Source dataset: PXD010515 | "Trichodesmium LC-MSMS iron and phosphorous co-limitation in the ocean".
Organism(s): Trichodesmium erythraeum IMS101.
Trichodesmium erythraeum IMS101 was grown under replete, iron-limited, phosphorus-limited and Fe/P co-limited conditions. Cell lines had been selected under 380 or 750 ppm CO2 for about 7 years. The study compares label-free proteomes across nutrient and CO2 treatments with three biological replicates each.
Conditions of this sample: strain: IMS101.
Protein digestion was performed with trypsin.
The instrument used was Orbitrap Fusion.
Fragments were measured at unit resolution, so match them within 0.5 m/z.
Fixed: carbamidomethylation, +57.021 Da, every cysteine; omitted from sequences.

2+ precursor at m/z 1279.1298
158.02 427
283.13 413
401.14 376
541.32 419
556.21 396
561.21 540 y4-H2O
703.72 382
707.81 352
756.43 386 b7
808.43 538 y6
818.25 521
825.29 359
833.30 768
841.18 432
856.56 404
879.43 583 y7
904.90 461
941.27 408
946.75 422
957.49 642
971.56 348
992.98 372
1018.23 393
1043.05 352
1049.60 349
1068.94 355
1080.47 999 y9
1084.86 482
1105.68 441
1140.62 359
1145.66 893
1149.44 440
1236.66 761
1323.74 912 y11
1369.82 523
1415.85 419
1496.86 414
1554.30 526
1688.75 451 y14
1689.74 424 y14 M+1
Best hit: LNELSQAITTYNENSATQYQLR (confidence 90%)
Mods: none
Elemental formula: C109H173N31O40
Monoisotopic mass: 2556.2456 Da
Bond coverage: 6 of 21
Source protein: Uncharacterized protein (Tery_1093, Q116W5)
Residues whose order the peaks leave open: L1-A7, T9-Y11, N12-E13, N14-S15, T17-R22